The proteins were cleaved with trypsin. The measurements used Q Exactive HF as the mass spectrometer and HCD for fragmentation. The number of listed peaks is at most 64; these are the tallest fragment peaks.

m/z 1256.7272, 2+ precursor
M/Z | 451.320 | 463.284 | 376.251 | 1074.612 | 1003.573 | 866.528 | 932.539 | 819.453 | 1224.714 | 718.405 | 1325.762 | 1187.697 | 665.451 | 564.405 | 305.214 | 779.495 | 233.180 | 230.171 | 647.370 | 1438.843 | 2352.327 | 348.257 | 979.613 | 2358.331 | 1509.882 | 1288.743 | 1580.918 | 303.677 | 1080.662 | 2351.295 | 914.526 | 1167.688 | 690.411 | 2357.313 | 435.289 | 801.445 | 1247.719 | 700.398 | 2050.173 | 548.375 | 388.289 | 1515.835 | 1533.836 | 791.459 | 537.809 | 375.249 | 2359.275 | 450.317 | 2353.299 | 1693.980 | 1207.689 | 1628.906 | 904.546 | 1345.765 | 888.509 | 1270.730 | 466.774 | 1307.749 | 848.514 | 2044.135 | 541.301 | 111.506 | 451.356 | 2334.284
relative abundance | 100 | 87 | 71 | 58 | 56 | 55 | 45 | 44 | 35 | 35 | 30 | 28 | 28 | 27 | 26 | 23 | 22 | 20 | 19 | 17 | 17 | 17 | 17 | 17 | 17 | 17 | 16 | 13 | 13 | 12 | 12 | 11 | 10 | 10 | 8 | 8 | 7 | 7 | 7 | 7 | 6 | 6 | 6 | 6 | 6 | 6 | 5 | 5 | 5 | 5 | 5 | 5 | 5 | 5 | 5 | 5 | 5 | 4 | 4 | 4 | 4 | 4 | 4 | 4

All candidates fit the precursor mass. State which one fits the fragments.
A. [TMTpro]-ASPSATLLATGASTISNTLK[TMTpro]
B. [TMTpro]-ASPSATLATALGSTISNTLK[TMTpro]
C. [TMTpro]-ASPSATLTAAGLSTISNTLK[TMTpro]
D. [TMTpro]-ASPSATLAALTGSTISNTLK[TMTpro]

It is D, [TMTpro]-ASPSATLAALTGSTISNTLK[TMTpro]. Matching b and y ions: 19 for A, 23 for B, 19 for C and 26 for D.

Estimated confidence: very strong
Annotated peaks:
ion	m/z
y1 +K[TMTpro]	451.32
y2 +L	564.41
y3 +T	665.45
y4 +N	779.50
y5 +S	866.53
y6 +I	979.61
y7 +T	1080.66
y8 +S	1167.69
y9 +G	1224.71
y10 +T	1325.76
y11 +L	1438.84
y12 +A	1509.88
y13 +A	1580.92
y18	2050.17
b1 +[TMTpro]-A	376.25
b2 +S	463.28
b4 +PS	647.37
b5 +A	718.41
b6 +T	819.45
b7 +L	932.54
b8 +A	1003.57
b9 +A	1074.61
b10 +L	1187.70
b11 +T	1288.74
b12 +G	1345.77
b14 +ST	1533.84
y5-H2O	848.51
y9-NH3	1207.69
y10-H2O	1307.75
b5-H2O	700.40
b6-H2O	801.45
b7-H2O	914.53
b11-H2O	1270.73
b14-H2O	1515.84
b15-H2O	1628.91
b19-H2O	2044.14
a1	348.26
a2	435.29
a5	690.41
a6	791.46
a7	904.55
prec-H2O(2+)	1247.72
internal-PSATLA	541.30
tag ion	305.21